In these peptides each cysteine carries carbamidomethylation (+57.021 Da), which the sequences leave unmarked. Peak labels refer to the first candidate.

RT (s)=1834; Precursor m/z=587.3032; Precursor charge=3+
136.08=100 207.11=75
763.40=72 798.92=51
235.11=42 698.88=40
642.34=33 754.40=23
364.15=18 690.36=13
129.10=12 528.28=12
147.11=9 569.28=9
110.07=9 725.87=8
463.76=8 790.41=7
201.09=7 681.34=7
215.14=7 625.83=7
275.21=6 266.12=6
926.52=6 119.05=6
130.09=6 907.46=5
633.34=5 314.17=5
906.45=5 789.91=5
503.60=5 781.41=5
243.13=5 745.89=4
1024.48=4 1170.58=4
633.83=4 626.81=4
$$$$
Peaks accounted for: imm. H at 110.07, y1-H2O at 129.10, y1-NH3 at 130.09, imm. Y at 136.08, y1 at 147.11, int. AE at 201.09, a2 at 207.11, int. EL-CO at 215.14, b2 at 235.11, int. EL at 243.13, y2 at 275.21, int. AEL at 314.17, b3 at 364.15, y7^2 at 463.76, y8^2 at 528.28, y10^2 at 642.34, y11^2 at 698.88, y12-H2O^2 at 754.40, y12^2 at 763.40, y13-H2O^2 at 789.91, y13-NH3^2 at 790.41, y13^2 at 798.92, y7 at 926.52, y9 at 1170.58
Possible peptides:
- YAELLDEHRTEQKK (confidence 99%)
Modified residues: none; Monoisotopic mass: 1758.8901 Da; Intensity explained: 85%; Bonds covered: 9 of 13; Precursor neutral mass: 1758.888 Da; Residues the ladder does not order: H8-Q12

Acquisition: Species: Homo sapiens. For digestion, trypsin was used. Fragmentation was carried out by HCD.